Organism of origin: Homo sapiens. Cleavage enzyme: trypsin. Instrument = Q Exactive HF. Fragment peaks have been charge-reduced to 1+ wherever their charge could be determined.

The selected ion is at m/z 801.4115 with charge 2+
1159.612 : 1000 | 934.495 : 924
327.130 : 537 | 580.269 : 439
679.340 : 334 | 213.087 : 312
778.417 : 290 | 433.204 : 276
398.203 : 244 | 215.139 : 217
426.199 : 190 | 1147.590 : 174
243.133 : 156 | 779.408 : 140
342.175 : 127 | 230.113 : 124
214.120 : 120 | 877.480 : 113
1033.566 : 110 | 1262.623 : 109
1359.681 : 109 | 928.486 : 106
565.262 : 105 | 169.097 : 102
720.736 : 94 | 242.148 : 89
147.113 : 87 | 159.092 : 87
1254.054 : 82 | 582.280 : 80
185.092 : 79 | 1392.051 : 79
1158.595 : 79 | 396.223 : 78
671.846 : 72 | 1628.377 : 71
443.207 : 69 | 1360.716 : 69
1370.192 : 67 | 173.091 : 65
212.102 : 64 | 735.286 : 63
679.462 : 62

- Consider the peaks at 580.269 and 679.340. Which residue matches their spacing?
  Between the peaks lies a gap of 99.071, matching valine (V), for which the residue mass is 99.068.

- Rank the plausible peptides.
  LEPDNVGVVVFGNDK - 99%

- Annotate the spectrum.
  147.113 y_1, 433.204 y_4, 580.269 y_5, 679.340 y_6, 778.417 y_7, 877.480 y_8, 934.495 y_9, 1033.566 y_10, 1147.590 y_11, 1262.623 y_12, 1359.681 y_13, 243.133 b_2, 671.846 y_13-NH3²⁺, 215.139 a_2, 185.092 int PD-CO, 213.087 int PD, 214.120 int NV, 327.130 int PDN, 426.199 int PDNV

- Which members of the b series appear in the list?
  b2.

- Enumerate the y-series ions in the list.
  y1, y4, y5, y6, y7, y8, y9, y10, y11, y12 and y13.